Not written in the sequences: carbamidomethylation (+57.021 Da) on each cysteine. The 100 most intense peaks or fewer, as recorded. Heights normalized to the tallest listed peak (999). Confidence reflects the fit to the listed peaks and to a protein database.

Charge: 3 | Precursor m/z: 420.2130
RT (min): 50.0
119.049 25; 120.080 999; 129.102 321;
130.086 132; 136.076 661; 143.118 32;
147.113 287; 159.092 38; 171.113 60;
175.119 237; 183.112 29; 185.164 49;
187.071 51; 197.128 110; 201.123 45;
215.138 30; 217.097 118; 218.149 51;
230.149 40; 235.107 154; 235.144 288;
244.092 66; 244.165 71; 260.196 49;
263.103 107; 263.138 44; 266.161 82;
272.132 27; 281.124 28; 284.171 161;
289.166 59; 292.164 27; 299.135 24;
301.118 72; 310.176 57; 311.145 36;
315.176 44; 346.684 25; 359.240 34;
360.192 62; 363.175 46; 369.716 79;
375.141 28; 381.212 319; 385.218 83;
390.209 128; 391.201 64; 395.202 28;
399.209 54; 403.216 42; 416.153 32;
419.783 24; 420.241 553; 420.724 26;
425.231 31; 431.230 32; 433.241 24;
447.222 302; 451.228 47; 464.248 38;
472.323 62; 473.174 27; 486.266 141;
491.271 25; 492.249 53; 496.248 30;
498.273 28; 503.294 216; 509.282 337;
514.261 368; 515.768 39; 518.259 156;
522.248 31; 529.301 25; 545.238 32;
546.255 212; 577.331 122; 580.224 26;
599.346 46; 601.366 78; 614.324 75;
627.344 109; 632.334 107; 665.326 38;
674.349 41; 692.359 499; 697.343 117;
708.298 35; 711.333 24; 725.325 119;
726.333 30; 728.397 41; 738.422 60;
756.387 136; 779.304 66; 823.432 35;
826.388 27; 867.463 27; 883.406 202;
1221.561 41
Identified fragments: [(147.113, "y1 +K"), (284.171, "y2 +H"), (509.282, "y4 +PQ"), (697.343, "y6 +GM"), (826.388, "y7 +E"), (883.406, "y8 +G"), (263.138, "b2 +YV"), (433.241, "b4 +LG"), (129.102, "y1-H2O"), (130.086, "y1-NH3"), (266.161, "y2-H2O"), (395.202, "y3-NH3"), (491.271, "y4-H2O"), (235.144, "a2"), (244.092, "internal GEG"), (363.175, "internal PQH"), (136.076, "immonium Y")]
Rank 1: YVLGEGMPQHK, probability 99%
Mods: none
Elemental formula: C56H87N15O16S
Calculated mass: 1257.6176 Da
Error: -0.3 ppm
Bond coverage: 7 of 10
Protein: Chaperone DnaJ C-terminal domain-containing protein (g.7601, A0A1B6F892)
Neutral mass: 1257.617 Da
Stretches of unproven order: Y1-V2, G6-M7, P8-Q9
Probable second peptide in the scan: TKYEHELALR/3 at m/z 420.56, with y1 175.119, b2 230.149, y3 359.240, y4 472.323, y5 601.366, y6 738.422, y7 867.463

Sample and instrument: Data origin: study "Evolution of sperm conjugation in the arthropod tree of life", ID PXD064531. Recorded for this sample: organism: Cuerna striata; material: spermatostyles (pooled from several males); extract: SDS-PAGE gel slice, in-gel tryptic digest; fraction: gel slice 2. Peptides were generated by digestion with trypsin. Instrument = Orbitrap Fusion Lumos.